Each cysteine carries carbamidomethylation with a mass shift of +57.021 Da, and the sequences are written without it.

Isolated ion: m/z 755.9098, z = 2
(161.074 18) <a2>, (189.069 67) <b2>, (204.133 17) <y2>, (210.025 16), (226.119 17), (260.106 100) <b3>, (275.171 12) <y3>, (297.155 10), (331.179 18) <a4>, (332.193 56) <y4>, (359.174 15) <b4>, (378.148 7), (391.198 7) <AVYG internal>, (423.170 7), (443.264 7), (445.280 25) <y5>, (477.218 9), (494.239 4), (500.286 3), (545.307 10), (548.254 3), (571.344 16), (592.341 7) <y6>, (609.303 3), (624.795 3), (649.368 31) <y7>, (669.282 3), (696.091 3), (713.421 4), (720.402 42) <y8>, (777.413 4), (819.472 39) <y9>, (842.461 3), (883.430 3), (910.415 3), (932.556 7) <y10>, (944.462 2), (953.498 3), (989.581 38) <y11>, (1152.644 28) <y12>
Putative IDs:
1. GMAVYGIVAGFIGAGK: 0.99
Modifications: none; Formula: C70H111N17O18S; Monoisotopic mass: 1509.8014 Da; Error: +2.4 ppm; Matched intensity: 79%; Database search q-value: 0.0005; Protein: Uncharacterized protein (LOC106570873, A0ABM3CXL7); Species: Salmo salar; Neutral mass: 1509.805 Da; Order not shown by the fragments: G1-M2, G15-K16

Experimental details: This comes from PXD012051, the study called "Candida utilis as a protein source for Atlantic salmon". This sample is of Salmo salar origin. The sample: material: blood plasma. Digestion: trypsin. Source instrument: Q Exactive.